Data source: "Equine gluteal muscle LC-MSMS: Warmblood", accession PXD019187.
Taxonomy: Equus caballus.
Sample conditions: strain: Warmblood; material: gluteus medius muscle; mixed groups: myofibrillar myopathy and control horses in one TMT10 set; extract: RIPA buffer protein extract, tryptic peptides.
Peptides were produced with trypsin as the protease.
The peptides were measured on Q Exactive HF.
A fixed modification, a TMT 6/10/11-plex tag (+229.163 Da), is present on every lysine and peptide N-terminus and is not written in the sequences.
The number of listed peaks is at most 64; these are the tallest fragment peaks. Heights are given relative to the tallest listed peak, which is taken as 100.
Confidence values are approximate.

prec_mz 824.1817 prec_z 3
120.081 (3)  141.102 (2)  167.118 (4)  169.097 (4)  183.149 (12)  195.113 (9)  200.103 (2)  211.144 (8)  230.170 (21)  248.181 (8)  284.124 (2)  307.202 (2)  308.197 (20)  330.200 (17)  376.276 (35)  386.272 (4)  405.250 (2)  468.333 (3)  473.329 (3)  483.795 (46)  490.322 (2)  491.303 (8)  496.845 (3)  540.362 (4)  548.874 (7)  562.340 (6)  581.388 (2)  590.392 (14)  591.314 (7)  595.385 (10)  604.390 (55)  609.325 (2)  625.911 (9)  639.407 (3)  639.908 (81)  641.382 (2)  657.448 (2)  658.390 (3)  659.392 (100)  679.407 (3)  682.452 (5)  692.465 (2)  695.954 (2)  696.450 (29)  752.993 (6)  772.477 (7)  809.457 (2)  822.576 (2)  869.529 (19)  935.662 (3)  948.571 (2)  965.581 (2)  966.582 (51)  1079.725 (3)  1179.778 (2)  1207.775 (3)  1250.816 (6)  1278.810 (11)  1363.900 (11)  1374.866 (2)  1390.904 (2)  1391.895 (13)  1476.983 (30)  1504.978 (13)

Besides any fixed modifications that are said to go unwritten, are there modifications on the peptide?
No, none.

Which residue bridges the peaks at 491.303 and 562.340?
The gap equals 71.037 and corresponds to alanine (A), which has a residue mass of 71.037.

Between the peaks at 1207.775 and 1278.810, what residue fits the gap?
Subtraction gives 71.035, which matches the residue mass of alanine (A) (71.037).

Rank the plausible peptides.
  RPLILLGSQALLPPIPADK, 99%

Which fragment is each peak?
141.10 -> int PA-CO; 167.12 -> int PP-CO; 169.10 -> int PA; 183.15 -> int PL-CO; 195.11 -> int PP; 200.10 -> int QA; 211.14 -> int PL; 230.17 -> whole tag; 284.12 -> int PAD; 308.20 -> int LPP; 330.20 -> y4++; 376.28 -> y1+; 386.27 -> b1+; 405.25 -> int PPIP; 468.33 -> b6++; 483.80 -> y7++; 491.30 -> y2+; 496.85 -> b7++; 540.36 -> b8++; 562.34 -> y3+; 591.31 -> int PPIPAD; 595.39 -> b9-H2O++; 604.39 -> b9++; 639.91 -> b10++; 641.38 -> y4-H2O+; 659.39 -> y4+; 692.47 -> b4-NH3+; 696.45 -> b11++; 752.99 -> b12++; 772.48 -> y5+; 822.58 -> b5+; 869.53 -> y6+; 935.66 -> b6+; 948.57 -> y7-H2O+; 966.58 -> y7+; 1179.78 -> a9+; 1207.78 -> b9+; 1250.82 -> a10+; 1278.81 -> b10+; 1363.90 -> a11+; 1374.87 -> b11-NH3+; 1391.90 -> b11+; 1476.98 -> a12+; 1504.98 -> b12+